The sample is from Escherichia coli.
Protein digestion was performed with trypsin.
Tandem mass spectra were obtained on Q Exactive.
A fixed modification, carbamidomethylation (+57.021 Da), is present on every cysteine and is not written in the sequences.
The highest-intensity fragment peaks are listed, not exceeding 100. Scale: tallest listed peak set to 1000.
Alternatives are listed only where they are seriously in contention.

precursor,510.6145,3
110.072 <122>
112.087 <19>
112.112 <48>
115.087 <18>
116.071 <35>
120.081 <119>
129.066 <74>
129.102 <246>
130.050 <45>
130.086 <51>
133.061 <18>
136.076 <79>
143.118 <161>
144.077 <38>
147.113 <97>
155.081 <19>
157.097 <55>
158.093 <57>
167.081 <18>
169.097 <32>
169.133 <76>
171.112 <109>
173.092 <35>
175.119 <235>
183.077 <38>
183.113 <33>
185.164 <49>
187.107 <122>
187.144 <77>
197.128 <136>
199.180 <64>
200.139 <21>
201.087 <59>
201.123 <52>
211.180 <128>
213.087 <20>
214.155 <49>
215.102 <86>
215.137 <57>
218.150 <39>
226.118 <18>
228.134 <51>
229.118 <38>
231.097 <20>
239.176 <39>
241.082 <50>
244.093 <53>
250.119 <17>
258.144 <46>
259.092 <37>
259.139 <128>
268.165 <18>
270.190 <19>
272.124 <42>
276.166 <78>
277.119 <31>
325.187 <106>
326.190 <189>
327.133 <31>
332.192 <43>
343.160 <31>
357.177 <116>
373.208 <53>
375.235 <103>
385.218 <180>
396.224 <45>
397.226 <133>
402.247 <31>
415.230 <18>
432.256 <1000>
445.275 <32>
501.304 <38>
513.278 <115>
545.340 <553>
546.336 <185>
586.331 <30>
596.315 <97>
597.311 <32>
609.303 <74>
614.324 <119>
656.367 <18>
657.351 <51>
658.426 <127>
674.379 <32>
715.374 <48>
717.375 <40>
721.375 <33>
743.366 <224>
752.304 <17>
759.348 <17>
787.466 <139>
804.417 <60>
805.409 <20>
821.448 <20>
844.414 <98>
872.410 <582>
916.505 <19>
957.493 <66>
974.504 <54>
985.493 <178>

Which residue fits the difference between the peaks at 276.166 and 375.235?
A difference of 99.069 is observed; it matches valine (V), residue mass 99.068.

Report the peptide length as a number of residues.
Length: 13 residues.

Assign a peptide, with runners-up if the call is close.
RIDQTEEILGVTR (confidence 0.99)

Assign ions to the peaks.
432.256 is y4+, 872.410 is b7+, 545.340 is y5+, 129.102 is internal GV-CO, 175.119 is y1+, 743.366 is b6+, 385.218 is b3+, 985.493 is b8+, 143.118 is internal LG-CO, 787.466 is y7+, 259.139 is y2-NH3+, 658.426 is y6+, 614.324 is b5+, 513.278 is b4+, 171.112 is internal LG, 375.235 is y3+, 844.414 is a7+, 596.315 is b5-H2O+, 276.166 is y2+, 957.493 is a8+, 158.093 is y1-NH3+, 157.097 is internal GV, 244.093 is internal DQ, 201.123 is internal VT, 241.082 is internal EE-H2O, 715.374 is a6+, 258.144 is internal GVT, 259.092 is internal EE, 183.113 is internal VT-H2O, 586.331 is a5+, 231.097 is internal TE, 213.087 is internal TE-H2O, 270.190 is b2+, 916.505 is y8+, 112.087 is R-NH3 immonium, 415.230 is y4-NH3+
Apparently also in the isolation window: IDQLSSDVQTLNAK, 3+, precursor 511.27. Ions: 147.113 is y1+, 218.150 is y2+, 229.118 is b2+, 332.192 is y3+, 357.177 is b3+, 445.275 is y4+, 674.379 is y6+, 759.348 is b7+